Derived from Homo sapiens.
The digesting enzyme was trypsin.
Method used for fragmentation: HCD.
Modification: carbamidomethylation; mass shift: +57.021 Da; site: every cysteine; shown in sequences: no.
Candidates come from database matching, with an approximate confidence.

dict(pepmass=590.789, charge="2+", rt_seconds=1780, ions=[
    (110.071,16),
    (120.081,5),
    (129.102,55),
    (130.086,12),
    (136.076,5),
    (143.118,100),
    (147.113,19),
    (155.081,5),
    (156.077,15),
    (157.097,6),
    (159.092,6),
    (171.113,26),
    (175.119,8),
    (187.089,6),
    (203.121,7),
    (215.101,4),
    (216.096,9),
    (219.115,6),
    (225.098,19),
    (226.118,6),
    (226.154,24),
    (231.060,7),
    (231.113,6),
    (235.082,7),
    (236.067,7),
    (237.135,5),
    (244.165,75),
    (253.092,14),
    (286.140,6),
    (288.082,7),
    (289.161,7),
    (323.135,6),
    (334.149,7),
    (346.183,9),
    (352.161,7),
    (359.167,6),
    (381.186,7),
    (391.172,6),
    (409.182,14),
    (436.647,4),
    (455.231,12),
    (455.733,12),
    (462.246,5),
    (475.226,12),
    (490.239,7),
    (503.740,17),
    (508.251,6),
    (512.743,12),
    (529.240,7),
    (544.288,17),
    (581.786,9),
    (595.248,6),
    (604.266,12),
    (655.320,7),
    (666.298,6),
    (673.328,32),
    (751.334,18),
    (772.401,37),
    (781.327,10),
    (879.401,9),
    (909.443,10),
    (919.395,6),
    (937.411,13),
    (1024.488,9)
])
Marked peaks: 147.113 -> y1 +K, 244.165 -> y2 +P, 544.288 -> y5 +GGW, 673.328 -> y6 +E, 772.401 -> y7 +V, 455.231 -> y8++ +H, 1024.488 -> y9 +N[+0.9840], 512.743 -> y9++, 157.097 -> b2 +GV, 409.182 -> b4 +N[+0.9840]H, 508.251 -> b5 +V, 751.334 -> b8 +EGG, 937.411 -> b9 +W, 130.086 -> y1-NH3, 226.154 -> y2-H2O, 655.320 -> y6-H2O, 503.740 -> y9-H2O++, 391.172 -> b4-H2O, 490.239 -> b5-H2O, 919.395 -> b9-H2O, 129.102 -> a2, 381.186 -> a4, 581.786 -> prec-H2O++, 215.101 -> VN[+0.9840] internal, 225.098 -> N[+0.9840]H-CO internal, 237.135 -> HV internal, 253.092 -> N[+0.9840]H internal, 286.140 -> VEG internal, 352.161 -> VN[+0.9840]H internal, 110.071 -> imm H, 159.092 -> imm W, 455.733 -> y8++ isotope
Interpretation: GVN[+0.9840]HVEGGWPK
Posterior probability: 0.99
Next best: none in contention
Chemical formula: C53H77N15O16
Share of listed intensity explained: 59%
Cleavages seen: 8 of 10
Taxon: Homo sapiens
Observed mass: 1179.563 Da
Stretches of unproven order: G1-V2